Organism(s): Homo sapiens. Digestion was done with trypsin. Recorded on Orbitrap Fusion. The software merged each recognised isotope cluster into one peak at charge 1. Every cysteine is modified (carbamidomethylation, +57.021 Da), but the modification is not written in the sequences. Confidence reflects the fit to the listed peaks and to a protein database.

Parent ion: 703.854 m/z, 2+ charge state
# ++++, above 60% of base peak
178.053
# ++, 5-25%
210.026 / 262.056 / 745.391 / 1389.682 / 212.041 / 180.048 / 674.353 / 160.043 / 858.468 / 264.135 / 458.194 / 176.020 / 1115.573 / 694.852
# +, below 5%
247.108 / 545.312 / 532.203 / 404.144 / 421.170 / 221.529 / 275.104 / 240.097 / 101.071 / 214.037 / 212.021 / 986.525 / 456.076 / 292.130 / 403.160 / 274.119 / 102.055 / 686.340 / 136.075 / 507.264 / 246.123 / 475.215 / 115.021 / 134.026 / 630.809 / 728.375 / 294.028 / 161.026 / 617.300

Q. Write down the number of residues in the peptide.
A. Length: 11 residues.

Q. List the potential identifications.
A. QYEQLAEQNRK (confidence 99%)

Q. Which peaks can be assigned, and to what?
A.
101.07	a1
102.06	imm. E
136.08	imm. Y
264.14	a2
274.12	b2-H2O
275.10	b2-NH3
292.13	b2
403.16	b3-H2O
404.14	b3-NH3
421.17	b3
532.20	b4-NH3
545.31	y4
674.35	y5
694.85	parent-H2O^2+
745.39	y6
858.47	y7
986.53	y8
1115.57	y9

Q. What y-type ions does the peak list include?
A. y4, y5, y6, y7, y8 and y9.